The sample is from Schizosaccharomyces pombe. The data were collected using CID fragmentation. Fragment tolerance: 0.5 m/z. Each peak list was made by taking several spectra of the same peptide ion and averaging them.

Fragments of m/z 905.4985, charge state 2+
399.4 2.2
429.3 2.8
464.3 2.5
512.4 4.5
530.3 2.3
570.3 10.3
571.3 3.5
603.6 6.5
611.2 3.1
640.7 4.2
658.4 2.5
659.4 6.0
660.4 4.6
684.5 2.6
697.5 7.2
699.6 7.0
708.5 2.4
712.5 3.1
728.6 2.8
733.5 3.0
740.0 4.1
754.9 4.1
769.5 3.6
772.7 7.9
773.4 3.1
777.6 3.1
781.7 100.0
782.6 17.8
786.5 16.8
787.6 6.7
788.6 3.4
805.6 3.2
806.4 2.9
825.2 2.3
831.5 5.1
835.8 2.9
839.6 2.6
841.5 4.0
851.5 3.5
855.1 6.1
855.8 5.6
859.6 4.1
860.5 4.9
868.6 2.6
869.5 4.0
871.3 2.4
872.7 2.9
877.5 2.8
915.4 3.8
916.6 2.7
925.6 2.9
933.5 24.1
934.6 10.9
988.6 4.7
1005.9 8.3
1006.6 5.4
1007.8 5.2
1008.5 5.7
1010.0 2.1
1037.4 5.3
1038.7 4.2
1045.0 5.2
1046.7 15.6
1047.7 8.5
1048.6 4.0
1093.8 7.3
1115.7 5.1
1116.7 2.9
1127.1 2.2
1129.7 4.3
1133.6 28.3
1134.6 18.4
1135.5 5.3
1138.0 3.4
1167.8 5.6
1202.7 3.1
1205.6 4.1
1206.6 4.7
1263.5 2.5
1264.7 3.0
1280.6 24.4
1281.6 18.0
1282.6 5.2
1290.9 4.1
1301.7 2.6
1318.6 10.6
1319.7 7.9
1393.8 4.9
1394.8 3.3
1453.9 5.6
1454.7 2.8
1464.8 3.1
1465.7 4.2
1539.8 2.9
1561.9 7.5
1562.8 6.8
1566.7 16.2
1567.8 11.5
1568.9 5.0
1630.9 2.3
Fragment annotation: {"781.7": "y14++", "1133.6": "y10", "1280.6": "y11", "933.5": "y8", "1134.6": "y10 isotope", "1281.6": "y11 isotope", "786.5": "y7", "1566.7": "b14", "1046.7": "y9", "1567.8": "b14 isotope", "934.6": "y8 isotope", "570.3": "y5", "1047.7": "y9 isotope", "1561.9": "y14", "699.6": "y6", "1562.8": "y14 isotope", "787.6": "y7 isotope", "659.4": "b6-H2O", "1006.6": "b9-H2O", "1115.7": "y10-H2O", "1393.8": "y12", "512.4": "b5-H2O", "859.6": "b8-H2O", "915.4": "y8-H2O", "769.5": "y7-NH3", "571.3": "y5 isotope", "1394.8": "y12 isotope", "1464.8": "y13", "877.5": "b8", "530.3": "b5"}
Ranked matches:
* TFPALFSLFSEGRLPK: firm, 99%
Modifications: none | Calculated mass: 1808.9825 Da | Matched intensity: 56% | Protein's organism: Schizosaccharomyces pombe | Residues whose order the peaks leave open: T1-F2, G12-L14, P15-K16